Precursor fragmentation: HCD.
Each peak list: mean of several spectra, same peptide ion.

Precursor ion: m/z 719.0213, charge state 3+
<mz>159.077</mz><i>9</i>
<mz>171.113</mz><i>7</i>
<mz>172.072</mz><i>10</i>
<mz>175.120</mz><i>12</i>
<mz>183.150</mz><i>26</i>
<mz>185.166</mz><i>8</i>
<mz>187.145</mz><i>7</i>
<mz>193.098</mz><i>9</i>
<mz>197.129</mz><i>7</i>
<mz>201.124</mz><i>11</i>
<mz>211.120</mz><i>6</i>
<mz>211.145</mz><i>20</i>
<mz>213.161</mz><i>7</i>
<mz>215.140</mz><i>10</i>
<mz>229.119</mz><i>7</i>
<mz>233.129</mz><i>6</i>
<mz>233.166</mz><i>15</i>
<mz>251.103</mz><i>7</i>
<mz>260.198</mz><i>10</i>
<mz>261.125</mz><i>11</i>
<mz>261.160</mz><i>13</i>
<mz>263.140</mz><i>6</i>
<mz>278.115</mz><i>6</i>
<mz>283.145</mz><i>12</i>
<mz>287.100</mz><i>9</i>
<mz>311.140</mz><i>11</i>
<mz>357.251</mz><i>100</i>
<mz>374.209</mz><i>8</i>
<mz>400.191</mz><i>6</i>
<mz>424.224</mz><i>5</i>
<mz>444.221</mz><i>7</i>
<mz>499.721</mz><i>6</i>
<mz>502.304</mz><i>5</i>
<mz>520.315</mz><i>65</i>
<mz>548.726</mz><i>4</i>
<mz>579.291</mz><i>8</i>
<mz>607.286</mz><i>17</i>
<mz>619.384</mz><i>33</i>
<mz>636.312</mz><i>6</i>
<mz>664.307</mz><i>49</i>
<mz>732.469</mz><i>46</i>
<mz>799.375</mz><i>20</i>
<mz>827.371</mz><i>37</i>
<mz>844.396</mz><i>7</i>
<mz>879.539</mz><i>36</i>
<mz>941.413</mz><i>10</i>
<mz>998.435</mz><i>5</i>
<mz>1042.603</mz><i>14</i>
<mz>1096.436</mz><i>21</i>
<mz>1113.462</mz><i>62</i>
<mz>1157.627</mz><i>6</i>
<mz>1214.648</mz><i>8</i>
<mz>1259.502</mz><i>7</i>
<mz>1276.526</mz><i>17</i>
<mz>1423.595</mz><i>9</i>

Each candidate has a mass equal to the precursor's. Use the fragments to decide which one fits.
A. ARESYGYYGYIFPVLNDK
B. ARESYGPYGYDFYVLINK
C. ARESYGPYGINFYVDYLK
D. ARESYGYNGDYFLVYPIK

D fits best.

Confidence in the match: very high
Annotated peaks:
172.072	int(NG)
183.150	int(PI-28)
185.166	int(LV-28)
211.120	b2-17
211.145	int(PI)
213.161	int(LV)
233.129	int(YP-28)
233.166	int(FL-28)
251.103	int(SY)
260.198	y2
261.125	int(YP)
261.160	int(FL)
263.140	int(VY)
278.115	int(YN)
283.145	int(YF-28)
287.100	int(NGD)
311.140	int(YF)
357.251	y3
374.209	int(YPI)
424.224	int(YFL)
444.221	b4
499.721	b9^2
502.304	y4-18
520.315	y4
548.726	b10-17^2
579.291	a5
607.286	b5
619.384	y5
636.312	a6
664.307	b6
732.469	y6
799.375	a7
827.371	b7
879.539	y7
941.413	b8
998.435	b9
1042.603	y8
1096.436	b10-17
1113.462	b10
1157.627	y9
1214.648	y10
1259.502	b11-17
1276.526	b11
1423.595	b12